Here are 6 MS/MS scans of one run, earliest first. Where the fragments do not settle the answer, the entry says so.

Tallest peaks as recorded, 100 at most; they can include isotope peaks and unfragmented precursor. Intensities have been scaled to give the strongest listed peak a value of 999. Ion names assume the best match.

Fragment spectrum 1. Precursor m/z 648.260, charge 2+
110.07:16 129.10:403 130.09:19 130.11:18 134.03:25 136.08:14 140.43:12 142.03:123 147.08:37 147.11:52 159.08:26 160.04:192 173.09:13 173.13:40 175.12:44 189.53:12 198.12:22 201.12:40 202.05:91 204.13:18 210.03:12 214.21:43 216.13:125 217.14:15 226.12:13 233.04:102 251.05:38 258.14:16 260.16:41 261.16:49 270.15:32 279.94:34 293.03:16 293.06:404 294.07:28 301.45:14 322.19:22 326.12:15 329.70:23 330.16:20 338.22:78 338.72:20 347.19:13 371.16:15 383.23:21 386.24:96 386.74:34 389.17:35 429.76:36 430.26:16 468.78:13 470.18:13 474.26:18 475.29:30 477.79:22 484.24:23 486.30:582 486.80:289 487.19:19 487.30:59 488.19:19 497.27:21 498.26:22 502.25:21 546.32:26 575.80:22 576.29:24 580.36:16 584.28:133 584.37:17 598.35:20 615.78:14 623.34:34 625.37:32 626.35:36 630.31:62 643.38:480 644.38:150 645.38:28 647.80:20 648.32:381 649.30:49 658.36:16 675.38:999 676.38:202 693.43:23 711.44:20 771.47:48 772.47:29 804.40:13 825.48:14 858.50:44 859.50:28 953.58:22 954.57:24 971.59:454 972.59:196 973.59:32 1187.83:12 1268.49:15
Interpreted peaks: -
Candidate: not identified

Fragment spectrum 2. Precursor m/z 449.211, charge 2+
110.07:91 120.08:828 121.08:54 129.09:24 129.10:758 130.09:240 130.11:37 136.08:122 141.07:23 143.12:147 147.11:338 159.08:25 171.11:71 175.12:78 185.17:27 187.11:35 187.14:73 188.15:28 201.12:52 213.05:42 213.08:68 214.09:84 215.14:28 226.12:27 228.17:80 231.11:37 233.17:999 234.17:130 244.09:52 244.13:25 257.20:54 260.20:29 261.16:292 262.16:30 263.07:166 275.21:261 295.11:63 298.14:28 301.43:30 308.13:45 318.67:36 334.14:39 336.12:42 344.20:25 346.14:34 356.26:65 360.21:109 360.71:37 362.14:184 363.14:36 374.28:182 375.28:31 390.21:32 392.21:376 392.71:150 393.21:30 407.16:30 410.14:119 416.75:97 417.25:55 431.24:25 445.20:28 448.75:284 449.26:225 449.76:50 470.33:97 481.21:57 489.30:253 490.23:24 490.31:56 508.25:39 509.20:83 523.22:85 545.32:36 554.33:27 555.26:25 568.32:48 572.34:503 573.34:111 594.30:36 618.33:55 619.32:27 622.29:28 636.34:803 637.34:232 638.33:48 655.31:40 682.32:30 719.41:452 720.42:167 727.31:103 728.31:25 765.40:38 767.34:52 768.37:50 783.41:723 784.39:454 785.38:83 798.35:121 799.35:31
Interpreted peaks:
147.11  y1
261.16  y3
523.22  y5
798.35  y8
490.23  b5
129.10  y1-H2O
130.09  y1-NH3
187.11  y2-NH3
244.13  y3-NH3
120.08  imm F
121.08  imm F+i
130.11  y1-H2O+i
262.16  y3+i
799.35  y8+i
Candidate: VFAGDM(ox)GGK - moderate
Looks chimeric with: LFM(ox)DVKK/2 at m/z 448.75, with y2 275.21, y3 374.28, y4 489.30, y5 636.34, y6 783.41

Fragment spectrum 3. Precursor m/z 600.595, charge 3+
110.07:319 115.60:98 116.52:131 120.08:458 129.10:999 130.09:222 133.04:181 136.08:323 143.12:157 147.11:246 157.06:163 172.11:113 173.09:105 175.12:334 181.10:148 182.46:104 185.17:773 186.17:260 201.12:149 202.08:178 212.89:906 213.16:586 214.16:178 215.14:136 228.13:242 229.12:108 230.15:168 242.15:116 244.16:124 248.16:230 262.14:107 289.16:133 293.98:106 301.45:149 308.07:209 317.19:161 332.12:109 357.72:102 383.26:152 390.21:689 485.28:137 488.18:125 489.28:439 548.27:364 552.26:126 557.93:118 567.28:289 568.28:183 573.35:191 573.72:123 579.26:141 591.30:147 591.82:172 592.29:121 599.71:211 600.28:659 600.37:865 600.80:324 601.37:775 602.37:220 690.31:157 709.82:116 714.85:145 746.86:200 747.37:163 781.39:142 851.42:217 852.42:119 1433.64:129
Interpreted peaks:
175.12  y1
289.16  y3
390.21  y4
489.28  y5
690.31  y12(2+)
746.86  y13(2+)
308.07  b2
714.85  y13-CH4SO(2+)
133.04  a1
579.26  parent-CH4SO(3+)
Candidate: C(cam)M(ox)LDRDEDM(ox)LVTGGR - moderate

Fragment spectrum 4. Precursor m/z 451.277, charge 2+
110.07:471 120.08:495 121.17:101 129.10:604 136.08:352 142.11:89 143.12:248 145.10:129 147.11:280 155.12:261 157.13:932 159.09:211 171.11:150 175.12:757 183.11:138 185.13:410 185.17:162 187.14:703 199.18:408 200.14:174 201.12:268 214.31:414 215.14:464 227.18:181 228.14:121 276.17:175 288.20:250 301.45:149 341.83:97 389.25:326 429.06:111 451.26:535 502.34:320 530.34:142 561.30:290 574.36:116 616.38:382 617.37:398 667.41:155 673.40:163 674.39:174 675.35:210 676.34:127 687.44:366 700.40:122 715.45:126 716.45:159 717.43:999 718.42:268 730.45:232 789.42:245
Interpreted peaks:
175.12  y1
276.17  y2
389.25  y3
502.34  y4
616.38  y5
717.43  y6
185.13  b2
700.40  y6-NH3
157.13  a2
718.42  y6+i
Candidate: ALTNLLTR - very strong
Calculated monoisotopic mass: 900.5393 Da; Cleavages seen: 6 of 7; Stretches of unproven order: A1-L2

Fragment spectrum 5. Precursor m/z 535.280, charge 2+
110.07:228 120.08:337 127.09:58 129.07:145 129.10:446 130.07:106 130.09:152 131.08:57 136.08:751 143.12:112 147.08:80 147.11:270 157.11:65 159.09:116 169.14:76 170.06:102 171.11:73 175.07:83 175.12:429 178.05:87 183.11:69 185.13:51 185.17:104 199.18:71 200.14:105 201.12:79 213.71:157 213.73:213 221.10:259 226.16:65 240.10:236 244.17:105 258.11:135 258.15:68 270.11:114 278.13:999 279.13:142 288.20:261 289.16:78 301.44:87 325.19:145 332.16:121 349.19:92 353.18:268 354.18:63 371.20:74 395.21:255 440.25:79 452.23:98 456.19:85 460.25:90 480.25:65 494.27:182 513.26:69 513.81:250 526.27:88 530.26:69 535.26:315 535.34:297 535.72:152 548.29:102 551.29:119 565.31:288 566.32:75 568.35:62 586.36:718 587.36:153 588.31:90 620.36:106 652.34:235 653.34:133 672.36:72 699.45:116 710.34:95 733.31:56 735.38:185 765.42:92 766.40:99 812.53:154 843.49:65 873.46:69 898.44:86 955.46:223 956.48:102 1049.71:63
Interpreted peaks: -
Candidate: none found

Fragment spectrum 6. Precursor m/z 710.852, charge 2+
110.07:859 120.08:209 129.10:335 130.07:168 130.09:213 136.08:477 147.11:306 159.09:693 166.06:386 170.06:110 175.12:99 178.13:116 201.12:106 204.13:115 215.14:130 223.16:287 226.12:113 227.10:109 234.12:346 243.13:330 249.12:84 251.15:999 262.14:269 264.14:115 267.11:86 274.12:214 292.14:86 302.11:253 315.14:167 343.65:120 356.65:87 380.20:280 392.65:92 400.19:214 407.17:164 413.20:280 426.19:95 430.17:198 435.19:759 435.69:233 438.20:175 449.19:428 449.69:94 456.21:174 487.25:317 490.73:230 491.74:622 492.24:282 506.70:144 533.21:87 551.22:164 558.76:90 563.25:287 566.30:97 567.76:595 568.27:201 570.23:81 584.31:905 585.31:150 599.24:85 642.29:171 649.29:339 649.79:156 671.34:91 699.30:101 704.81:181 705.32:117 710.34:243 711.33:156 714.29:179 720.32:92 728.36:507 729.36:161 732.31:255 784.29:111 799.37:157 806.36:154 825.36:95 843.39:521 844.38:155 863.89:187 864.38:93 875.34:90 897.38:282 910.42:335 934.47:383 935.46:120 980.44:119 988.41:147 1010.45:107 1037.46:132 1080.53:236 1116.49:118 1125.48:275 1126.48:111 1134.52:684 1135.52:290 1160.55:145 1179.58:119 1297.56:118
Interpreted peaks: -
Candidate: no confident match

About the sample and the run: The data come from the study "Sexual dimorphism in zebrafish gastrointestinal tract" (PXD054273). The sample was obtained from Danio rerio. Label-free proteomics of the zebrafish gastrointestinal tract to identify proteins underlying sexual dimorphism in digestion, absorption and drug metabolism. Experimental condition: material: gastrointestinal tract. Peptides were produced with trypsin as the protease. Fragmentation was carried out by HCD, with Q Exactive HF as the instrument.